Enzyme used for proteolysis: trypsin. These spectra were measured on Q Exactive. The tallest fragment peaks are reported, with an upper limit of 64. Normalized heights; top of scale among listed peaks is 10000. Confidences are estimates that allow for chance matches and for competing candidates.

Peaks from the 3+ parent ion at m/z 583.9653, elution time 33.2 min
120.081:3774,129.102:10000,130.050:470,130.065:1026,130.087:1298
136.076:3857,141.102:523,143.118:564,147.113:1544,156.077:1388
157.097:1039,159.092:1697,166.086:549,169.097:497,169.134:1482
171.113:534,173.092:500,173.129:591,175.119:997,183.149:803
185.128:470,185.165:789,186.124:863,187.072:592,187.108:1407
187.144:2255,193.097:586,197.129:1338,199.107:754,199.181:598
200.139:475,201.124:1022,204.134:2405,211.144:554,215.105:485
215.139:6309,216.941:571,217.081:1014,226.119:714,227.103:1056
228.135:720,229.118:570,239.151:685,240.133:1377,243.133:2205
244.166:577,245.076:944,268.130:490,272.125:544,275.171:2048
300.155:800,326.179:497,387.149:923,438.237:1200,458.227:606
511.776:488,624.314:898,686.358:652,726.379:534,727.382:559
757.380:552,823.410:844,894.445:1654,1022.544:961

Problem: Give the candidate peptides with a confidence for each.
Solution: LEGVDDVKAAQWYAGK
Estimated probability: 0.99

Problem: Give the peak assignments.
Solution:
m/z 129.102: y1-H2O
m/z 130.087: y1-NH3
m/z 136.076: immonium Y
m/z 147.113: y1
m/z 159.092: immonium W
m/z 186.124: y2-H2O
m/z 187.108: y2-NH3
m/z 204.134: y2
m/z 215.139: a2
m/z 243.133: b2
m/z 272.125: internal-GVD
m/z 275.171: y3
m/z 300.155: b3
m/z 387.149: internal-GVDD
m/z 438.237: y4
m/z 458.227: internal-DDVK
m/z 511.776: y9^2
m/z 624.314: y5
m/z 823.410: y7
m/z 894.445: y8
m/z 1022.544: y9

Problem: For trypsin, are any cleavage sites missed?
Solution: Yes; the enzyme missed 1, after K8.

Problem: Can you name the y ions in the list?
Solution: y1, y2, y3, y4, y5, y7, y8 and y9.